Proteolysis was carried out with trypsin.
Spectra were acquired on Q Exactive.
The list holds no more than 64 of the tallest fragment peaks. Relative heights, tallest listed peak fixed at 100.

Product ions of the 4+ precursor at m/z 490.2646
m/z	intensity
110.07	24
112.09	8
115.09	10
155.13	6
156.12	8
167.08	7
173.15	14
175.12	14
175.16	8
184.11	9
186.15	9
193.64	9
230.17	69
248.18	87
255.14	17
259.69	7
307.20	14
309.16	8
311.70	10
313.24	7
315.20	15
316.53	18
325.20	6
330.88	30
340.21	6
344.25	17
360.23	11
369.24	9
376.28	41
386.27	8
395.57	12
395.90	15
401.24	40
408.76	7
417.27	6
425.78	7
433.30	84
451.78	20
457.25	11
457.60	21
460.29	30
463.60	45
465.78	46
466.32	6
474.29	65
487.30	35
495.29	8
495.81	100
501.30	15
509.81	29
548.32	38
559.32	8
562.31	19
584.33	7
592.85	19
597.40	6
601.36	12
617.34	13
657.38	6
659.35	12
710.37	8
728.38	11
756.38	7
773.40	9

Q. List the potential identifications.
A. [TMT6plex]-RPRPPNAPS[Phospho]QDGK[TMT6plex]
Probability correct: 0.99
Close rivals: none

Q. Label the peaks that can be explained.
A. y1 (376.28), y2 (433.30), y3 (548.32), b1 (386.27), b1(2+) (193.64), b5(2+) (417.27), b6(2+) (474.29), b6(3+) (316.53), b7(2+) (509.81), b7(3+) (340.21), y4-17 (659.35), y7-98(2+) (457.25), b3-17(2+) (311.70), b4-17(2+) (360.23), b5-17(2+) (408.76), b7-17(2+) (501.30), b9-98(2+) (592.85), internal PPN (309.16), internal PRPPN (562.31), Imm-R-17 (112.09), cleaved tag (230.17)

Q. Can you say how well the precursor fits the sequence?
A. Expected m/z 490.2648; deviation -0.4 ppm.

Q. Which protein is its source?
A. Y-box-binding protein 3 (YBX3, P16989), residues 338 to 350.

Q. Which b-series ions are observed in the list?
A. b1, b5, b6 and b7.